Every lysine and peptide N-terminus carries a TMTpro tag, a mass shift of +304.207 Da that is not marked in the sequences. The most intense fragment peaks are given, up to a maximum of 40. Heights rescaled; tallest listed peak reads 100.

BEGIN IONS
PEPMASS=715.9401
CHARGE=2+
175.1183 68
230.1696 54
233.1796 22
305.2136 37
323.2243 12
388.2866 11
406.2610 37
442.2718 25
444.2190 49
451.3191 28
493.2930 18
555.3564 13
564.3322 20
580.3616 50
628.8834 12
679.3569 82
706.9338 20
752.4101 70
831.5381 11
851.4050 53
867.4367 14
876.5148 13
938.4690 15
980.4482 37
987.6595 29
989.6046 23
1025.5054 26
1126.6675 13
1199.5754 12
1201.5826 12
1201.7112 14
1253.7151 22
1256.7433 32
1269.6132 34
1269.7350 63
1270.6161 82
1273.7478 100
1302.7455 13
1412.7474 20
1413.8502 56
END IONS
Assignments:
ion	m/z
y1	175.12
whole tag	305.21
b1	442.27
y4	444.22
b2	555.36
b6^2	628.88
precursor-H2O^2	706.93
y5	876.51
b3	987.66
y6	989.60
Best hit: HLKPGDR, probability 0.85
Molecular formula: C51[13C]14H109N15[15N]4O16 | Mass error: +0.4 ppm | Cleavages seen: 4 of 6 | Organism: Mus musculus | Precursor neutral mass: 1429.866 Da | Order not shown by the fragments: P4-D6

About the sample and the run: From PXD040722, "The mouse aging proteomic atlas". Origin (species): Mus musculus. Recorded for this sample: strain: C57BL/6J; genotype: wild type; mixed in run: ages 6, 15, 24 and 30 months. The protease here was trypsin. Recorded on Orbitrap Fusion Lumos.